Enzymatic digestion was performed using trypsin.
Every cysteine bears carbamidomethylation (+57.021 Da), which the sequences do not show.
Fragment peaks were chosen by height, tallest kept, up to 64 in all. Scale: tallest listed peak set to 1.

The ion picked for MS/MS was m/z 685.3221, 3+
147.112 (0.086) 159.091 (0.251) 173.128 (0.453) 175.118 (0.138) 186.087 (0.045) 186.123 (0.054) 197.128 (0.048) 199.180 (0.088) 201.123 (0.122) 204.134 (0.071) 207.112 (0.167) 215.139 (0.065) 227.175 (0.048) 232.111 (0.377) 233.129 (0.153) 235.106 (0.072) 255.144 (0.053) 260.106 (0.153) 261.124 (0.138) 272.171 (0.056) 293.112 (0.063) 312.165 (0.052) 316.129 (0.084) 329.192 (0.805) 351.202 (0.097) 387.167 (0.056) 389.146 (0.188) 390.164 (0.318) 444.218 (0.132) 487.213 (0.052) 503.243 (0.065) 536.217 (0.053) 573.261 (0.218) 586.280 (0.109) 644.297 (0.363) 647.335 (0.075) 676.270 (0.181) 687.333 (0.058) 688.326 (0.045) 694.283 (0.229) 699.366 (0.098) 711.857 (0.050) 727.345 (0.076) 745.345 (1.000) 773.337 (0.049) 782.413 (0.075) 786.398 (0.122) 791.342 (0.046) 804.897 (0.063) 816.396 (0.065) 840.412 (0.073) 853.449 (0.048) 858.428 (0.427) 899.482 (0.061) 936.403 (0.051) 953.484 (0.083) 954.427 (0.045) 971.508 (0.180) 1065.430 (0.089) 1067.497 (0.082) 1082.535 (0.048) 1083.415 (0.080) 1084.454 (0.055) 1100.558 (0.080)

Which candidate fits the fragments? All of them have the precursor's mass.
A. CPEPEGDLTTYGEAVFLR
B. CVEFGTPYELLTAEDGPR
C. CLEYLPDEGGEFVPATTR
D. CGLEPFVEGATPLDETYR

B fits best. The number of matched b and y ions is 1 for A, 15 for B, 2 for C and 1 for D.

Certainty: near certain
Annotated peaks:
y1 175.118
int(LT-18) 197.128
int(LL-28) 199.180
int(LT) 215.139
int(LL) 227.175
a2 232.111
int(PY-28) 233.129
y2-17 255.144
b2 260.106
int(PY) 261.124
y2 272.171
int(YE) 293.112
y3-17 312.165
y3 329.192
b3 389.146
int(PYE) 390.164
y4 444.218
b4 536.217
y5 573.261
y6 644.297
b6-18 676.270
b6 694.283
y7 745.345
b7 791.342
y8-18 840.412
y8 858.428
y9 971.508
b9-18 1065.430
y10-18 1082.535
y10 1100.558